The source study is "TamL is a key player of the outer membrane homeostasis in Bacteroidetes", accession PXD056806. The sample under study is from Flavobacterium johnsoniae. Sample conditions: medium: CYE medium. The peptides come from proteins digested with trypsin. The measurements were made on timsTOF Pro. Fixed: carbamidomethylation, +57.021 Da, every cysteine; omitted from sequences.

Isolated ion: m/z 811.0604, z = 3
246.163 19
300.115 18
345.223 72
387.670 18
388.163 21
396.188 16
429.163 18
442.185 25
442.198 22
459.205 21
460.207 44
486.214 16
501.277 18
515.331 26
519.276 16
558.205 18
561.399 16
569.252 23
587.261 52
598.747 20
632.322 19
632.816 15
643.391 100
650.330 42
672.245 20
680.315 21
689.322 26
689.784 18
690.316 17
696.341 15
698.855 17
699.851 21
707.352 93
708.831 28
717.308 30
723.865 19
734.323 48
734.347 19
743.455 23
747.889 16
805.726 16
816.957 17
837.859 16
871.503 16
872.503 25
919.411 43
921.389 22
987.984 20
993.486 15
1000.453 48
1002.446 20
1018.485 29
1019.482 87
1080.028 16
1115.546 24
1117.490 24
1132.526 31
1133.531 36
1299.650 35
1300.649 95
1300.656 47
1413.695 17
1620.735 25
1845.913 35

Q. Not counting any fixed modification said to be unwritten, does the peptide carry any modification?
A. Nope.

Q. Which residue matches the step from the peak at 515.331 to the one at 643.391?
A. The gap is 128.060, which matches glutamine (Q), residue mass 128.059.

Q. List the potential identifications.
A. QQMAQFGQVNPSDEEVQGIVAR (0.99)

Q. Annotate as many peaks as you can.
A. 643.39 [y6+], 707.35 [y13++], 345.22 [y3+], 587.26 [b5+], 734.32 [b6+], 1000.45 [b9-H2O+], 1300.66 [y12+ isotope], 919.41 [b8+], 650.33 [y12++], 1133.53 [b10+ isotope], 1299.65 [y12+], 1132.53 [b10+], 717.31 [b6-NH3+], 1018.49 [b9+], 515.33 [y5+], 569.25 [b5-H2O+], 459.21 [b4+], 388.16 [b3+], 429.16 [int(PSDE)], 558.21 [int(PSDEE)], 1413.70 [y13+], 871.50 [y8+], 747.89 [y14-H2O++]

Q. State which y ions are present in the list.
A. y3, y5, y6, y8, y12 and y13.

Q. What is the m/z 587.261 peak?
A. The ion at m/z 587.261 is b5+, corresponding to the first 5 residues (QQMAQ), charge 1+.

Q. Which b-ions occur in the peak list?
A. b3, b4, b5, b6, b8, b9 and b10.

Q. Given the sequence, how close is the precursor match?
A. The m/z calculates to 811.0605, so the error is -0.2 ppm.